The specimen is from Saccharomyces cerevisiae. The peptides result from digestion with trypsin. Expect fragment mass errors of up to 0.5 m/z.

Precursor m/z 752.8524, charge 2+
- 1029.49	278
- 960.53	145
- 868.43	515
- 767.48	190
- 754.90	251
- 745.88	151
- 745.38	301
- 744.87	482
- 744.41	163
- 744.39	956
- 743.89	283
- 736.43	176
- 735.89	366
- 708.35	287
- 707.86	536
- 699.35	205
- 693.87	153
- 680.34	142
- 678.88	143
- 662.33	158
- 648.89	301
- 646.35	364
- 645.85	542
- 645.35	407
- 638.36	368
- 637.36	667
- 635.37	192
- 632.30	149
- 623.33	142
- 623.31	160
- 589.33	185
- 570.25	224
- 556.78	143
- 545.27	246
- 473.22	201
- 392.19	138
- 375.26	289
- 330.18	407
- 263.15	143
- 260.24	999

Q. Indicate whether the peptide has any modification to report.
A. None.

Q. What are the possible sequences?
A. {"TNNSQSHVFDDLK": "99%"}

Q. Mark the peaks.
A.
m/z 260.24: y2
m/z 375.26: y3
m/z 637.36: y5
m/z 736.43: y6
m/z 960.53: y8
m/z 645.35: y11(2+)
m/z 330.18: b3
m/z 545.27: b5
m/z 632.30: b6
m/z 868.43: b8
m/z 623.31: b11(2+)
m/z 473.22: y4-NH3
m/z 743.89: prec-H2O(2+)
m/z 638.36: y5+i

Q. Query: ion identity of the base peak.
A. m/z 260.24 = y2; the last 2 residues (LK), charge 1+.